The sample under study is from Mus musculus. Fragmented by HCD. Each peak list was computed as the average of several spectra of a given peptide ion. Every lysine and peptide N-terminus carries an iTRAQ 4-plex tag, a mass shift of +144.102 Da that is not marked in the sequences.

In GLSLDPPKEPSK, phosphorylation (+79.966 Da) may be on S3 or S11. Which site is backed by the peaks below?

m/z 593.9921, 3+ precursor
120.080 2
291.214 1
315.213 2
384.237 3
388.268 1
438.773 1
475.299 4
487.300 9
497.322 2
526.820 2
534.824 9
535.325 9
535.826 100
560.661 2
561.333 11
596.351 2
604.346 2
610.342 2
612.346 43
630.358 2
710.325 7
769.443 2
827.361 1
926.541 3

Site = S3; peptide = GLS[Phospho]LDPPKEPSK. The assignment to S3 agrees with y6²⁺ at 487.300, y7²⁺ at 535.826 and b5 at 710.325, while the assignment to S11 does not.

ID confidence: 0.98
Explained peaks: y7²⁺ at 535.826, b5-H3PO4 at 612.346, prec-H3PO4³⁺ at 561.333, y6²⁺ at 487.300, b5 at 710.325, y3 at 475.299, b3-H3PO4 at 384.237, internal-PPKE at 596.351, y4 at 604.346, y7-H2O²⁺ at 526.820, b4-H3PO4 at 497.322, b2 at 315.213, y5²⁺ at 438.773, y1 at 291.214